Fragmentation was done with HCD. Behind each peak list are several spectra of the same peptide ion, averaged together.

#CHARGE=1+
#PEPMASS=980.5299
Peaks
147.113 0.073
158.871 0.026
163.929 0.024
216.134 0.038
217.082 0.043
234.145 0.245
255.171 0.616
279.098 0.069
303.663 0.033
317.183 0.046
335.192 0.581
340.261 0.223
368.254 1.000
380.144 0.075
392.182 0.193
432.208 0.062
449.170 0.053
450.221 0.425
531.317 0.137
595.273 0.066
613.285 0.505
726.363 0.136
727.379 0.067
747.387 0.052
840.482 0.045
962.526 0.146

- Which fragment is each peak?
  147.113 [y1+], 234.145 [y2+], 335.192 [y3+], 450.221 [y4+], 613.285 [y5+], 726.363 [y6+], 255.171 [b2+], 368.254 [b3+], 531.317 [b4+], 747.387 [b6+], 216.134 [y2-H2O+], 317.183 [y3-H2O+], 432.208 [y4-H2O+], 595.273 [y5-H2O+], 340.261 [a3+], 962.526 [precursor-H2O+], 217.082 [internal-DT], 279.098 [internal-YD], 380.144 [internal-YDT], 392.182 [internal-IYD]

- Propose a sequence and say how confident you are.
  L(fo)LIYDTSK
Assignment confidence: near certain, 99%

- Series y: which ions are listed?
  y1, y2, y3, y4, y5 and y6.